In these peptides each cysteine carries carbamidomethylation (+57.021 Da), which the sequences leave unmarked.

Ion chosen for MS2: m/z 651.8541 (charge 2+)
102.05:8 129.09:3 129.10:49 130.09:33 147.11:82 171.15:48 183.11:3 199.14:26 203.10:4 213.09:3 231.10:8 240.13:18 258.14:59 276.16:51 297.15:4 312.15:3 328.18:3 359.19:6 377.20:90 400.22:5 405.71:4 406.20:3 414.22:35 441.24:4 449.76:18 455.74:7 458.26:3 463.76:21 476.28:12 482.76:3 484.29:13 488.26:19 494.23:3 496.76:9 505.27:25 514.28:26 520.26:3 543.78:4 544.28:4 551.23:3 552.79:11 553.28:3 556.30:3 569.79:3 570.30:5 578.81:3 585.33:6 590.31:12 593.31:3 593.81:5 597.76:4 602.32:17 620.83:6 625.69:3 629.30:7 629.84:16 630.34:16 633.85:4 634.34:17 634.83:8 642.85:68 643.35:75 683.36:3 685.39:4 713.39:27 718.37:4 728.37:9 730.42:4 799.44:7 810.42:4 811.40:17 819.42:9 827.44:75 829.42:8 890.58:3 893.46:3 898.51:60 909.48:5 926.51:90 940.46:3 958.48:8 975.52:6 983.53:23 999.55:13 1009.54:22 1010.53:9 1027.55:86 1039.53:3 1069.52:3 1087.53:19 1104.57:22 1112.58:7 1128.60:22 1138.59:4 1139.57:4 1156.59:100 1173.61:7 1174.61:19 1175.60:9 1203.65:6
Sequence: VVERTQNVTEK
Confidence: firm, 99%
PTMs: none; Calculated monoisotopic mass: 1301.6939 Da; Precursor error: -0.2 ppm; Share of listed intensity explained: 82%; Neutral mass: 1301.694 Da
Explained peaks: y(1) 147.11, y(2) 276.16, y(3) 377.20, y(4) 476.28, y(5) 590.31, y(6) 718.37, y(7) 819.42, y(8) 975.52, y(8)^2 488.26, y(9) 1104.57, y(9)^2 552.79, y(10)^2 602.32, b(2) 199.14, b(3) 328.18, b(4) 484.29, b(5) 585.33, b(6) 713.39, b(7) 827.44, b(7)^2 414.22, b(8) 926.51, b(8)^2 463.76, b(9) 1027.55, b(9)^2 514.28, b(10) 1156.59, y(1)-H2O 129.10, y(1)-NH3 130.09, y(2)-H2O 258.14, y(3)-H2O 359.19, y(4)-H2O 458.26, y(9)-NH3 1087.53, y(9)-H2O^2 543.78, y(9)-NH3^2 544.28, y(10)-H2O^2 593.31, y(10)-NH3^2 593.81, b(7)-NH3 810.42, b(7)-NH3^2 405.71, b(8)-NH3 909.48, b(9)-H2O 1009.54, b(9)-NH3 1010.53, b(9)-H2O^2 505.27, b(10)-H2O 1138.59, b(10)-NH3 1139.57, b(10)-H2O^2 569.79, a(2) 171.15, a(7) 799.44, a(8) 898.51, a(9) 999.55, a(10) 1128.60, precursor-H2O^2 642.85, precursor-NH3^2 643.35, int TE-CO 203.10, int TE-H2O 213.09, int TE 231.10, immonium E 102.05, b(10)-H2O^2 M+1 570.30

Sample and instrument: Sample details: run type: standard. Spectra were acquired by HCD fragmentation. Origin: chemical peptide synthesis.